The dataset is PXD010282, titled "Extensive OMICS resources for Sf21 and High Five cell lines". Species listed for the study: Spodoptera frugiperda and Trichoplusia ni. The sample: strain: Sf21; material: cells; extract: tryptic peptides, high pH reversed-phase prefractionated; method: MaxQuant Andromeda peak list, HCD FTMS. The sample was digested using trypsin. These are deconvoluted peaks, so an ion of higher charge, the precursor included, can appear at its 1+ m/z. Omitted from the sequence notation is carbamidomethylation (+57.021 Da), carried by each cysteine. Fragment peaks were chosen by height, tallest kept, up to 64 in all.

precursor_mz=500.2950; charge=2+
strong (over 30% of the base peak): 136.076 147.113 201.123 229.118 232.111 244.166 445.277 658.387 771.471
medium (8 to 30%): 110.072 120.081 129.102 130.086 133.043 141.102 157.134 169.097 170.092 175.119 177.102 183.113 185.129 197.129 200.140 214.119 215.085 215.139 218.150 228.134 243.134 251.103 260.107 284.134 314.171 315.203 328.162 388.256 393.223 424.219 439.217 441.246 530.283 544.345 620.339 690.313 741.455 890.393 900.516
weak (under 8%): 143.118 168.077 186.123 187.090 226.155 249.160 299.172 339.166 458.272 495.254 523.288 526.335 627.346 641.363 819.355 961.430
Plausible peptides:
1. VELNVGGIAK [99%]
Modified residues: none; Chemical formula: C44H78N12O14; Theoretical neutral mass: 998.5760 Da; Mass error: -0.6 ppm; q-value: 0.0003; Stretches of unproven order: G7-I8
Peak labels: a2 (201.123) | b2 (229.118) | y8 (771.471) | y5 (445.277) | y7 (658.387) | y1 (147.113) | y1-H2O (129.102) | internal-GGI (228.134) | y6 (544.345) | y2 (218.150) | y1-NH3 (130.086) | y9 (900.516) | b4-NH3 (439.217) | y4 (388.256) | y2-H2O (200.140) | internal-VGG (214.119) | internal-NVGG (328.162) | y7-NH3 (641.363) | internal-GGIA (299.172)